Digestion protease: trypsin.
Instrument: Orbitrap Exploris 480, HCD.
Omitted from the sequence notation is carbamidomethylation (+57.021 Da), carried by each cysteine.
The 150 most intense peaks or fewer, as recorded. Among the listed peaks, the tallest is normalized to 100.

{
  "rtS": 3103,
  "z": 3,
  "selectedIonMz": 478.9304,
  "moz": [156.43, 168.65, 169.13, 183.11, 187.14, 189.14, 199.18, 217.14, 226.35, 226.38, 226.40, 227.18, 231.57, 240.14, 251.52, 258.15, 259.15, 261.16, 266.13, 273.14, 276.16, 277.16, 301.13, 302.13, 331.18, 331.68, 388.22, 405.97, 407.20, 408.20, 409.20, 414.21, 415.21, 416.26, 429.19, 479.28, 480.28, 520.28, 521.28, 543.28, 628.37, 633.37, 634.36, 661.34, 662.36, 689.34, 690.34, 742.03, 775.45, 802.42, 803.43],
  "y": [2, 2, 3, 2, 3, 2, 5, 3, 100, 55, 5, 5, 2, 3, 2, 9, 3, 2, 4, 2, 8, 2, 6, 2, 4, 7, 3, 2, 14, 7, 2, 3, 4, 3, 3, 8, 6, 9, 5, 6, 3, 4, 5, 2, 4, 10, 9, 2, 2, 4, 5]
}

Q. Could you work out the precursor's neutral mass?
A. Multiplying (m/z − 1.00728) by 3 gives a neutral mass of 1433.769 Da.

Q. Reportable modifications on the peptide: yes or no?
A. No, there is none to report.

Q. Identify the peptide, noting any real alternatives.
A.
- IYHQFIIIMEK (prob. 0.99)

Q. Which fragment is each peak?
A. 407.20 -> y3, 689.34 -> b5, 520.28 -> y4, 258.15 -> y2-H2O, 276.16 -> y2, 408.20 -> y3 isotope, 521.28 -> y4 isotope, 802.42 -> b6, 633.37 -> y5, 414.21 -> b3, 259.15 -> y2-H2O isotope, 661.34 -> a5, 277.16 -> y2 isotope, 409.20 -> y3 2nd isotope

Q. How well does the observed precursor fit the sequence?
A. The theoretical value, m/z 478.9320, yields a relative error of -3.3 ppm.